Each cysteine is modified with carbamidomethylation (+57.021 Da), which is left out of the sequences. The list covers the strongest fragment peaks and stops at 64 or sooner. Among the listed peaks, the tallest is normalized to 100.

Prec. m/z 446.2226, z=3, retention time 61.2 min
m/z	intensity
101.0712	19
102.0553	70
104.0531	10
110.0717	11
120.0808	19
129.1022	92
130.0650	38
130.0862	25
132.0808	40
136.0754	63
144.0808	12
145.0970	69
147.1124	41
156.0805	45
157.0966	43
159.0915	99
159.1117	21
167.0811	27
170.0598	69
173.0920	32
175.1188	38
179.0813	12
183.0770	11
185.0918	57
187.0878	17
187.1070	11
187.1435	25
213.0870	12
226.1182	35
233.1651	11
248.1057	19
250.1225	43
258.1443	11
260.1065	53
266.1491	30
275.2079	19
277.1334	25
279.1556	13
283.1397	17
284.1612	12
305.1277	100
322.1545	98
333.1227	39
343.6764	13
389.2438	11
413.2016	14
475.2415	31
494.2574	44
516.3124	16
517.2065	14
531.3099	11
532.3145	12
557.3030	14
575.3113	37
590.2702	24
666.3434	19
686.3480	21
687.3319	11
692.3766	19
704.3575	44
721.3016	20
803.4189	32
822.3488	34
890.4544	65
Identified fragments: 147.1124 = y_1 +K, 275.2079 = y_2 +K, 389.2438 = y_3 +N, 575.3113 = y_5 +EG, 704.3575 = y_6 +E, 803.4189 = y_7 +V, 890.4544 = y_8 +S, 494.2574 = y_9 2+ +P, 129.1022 = y_1-H2O, 130.0862 = y_1-NH3, 557.3030 = y_5-H2O, 279.1556 = y_5-H2O 2+, 686.3480 = y_6-H2O, 687.3319 = y_6-NH3, 343.6764 = y_6-H2O 2+, 322.1545 = a_2, 266.1491 = int. PSV-H2O, 284.1612 = int. PSV, 413.2016 = int. PSVE, 102.0553 = imm(E), 136.0754 = imm(Y), 159.0915 = imm(W)
Assignment: WYPSVEEGNKK (high)
Modified residues: none | Elemental formula: C61H89N15O19 | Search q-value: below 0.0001 | Protein: TPM domain-containing protein (LOC100778682, I1NIW9) | Observed mass: 1335.646 Da | Residues the ladder does not order: W1-Y2, E7-G8

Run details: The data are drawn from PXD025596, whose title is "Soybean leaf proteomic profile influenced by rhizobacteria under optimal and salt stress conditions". Material from Glycine max was analysed. Experimental condition: material: leaf; setting: growth chamber, vermiculite; time: 28 days after planting. The digest was prepared with trypsin. Data were collected on Q Exactive HF.